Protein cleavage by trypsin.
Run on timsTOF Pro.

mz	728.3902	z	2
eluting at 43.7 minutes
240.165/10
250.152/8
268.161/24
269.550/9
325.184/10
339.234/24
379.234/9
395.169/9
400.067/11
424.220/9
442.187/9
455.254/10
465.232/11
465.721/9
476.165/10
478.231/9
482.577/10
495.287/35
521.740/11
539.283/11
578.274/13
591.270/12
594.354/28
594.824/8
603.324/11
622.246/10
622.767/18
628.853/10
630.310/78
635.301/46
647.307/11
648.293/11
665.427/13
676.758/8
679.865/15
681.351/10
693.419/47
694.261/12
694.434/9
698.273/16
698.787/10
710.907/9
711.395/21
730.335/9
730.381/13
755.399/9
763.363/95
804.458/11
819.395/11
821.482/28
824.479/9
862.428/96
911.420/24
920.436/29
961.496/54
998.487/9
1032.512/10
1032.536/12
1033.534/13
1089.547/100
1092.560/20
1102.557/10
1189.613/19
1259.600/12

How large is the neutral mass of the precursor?
(m/z − 1.00728) × 2 = 1454.766 Da.

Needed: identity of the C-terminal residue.
R, that is, arginine.

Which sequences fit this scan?
GPLVGAVVQGTNSTR - 99%

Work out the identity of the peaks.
{"240.17": "a3", "250.15": "b3-H2O", "268.16": "b3", "495.29": "b6", "578.27": "y5", "594.35": "b7", "594.82": "y12^2", "635.30": "y6", "665.43": "a8", "693.42": "b8", "763.36": "y7", "804.46": "b9-NH3", "821.48": "b9", "862.43": "y8", "961.50": "y9", "1032.54": "y10", "1033.53": "y10 iso1", "1089.55": "y11"}

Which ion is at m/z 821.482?
Ion: b9. m/z: 821.482. Corresponds to the first 9 residues (GPLVGAVVQ), charge 1+.

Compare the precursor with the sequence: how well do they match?
Theoretical m/z = 728.3993, thus error = -12.6 ppm.

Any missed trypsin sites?
None were missed.

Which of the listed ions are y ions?
y5, y6, y7, y8, y9, y10, y11 and y12.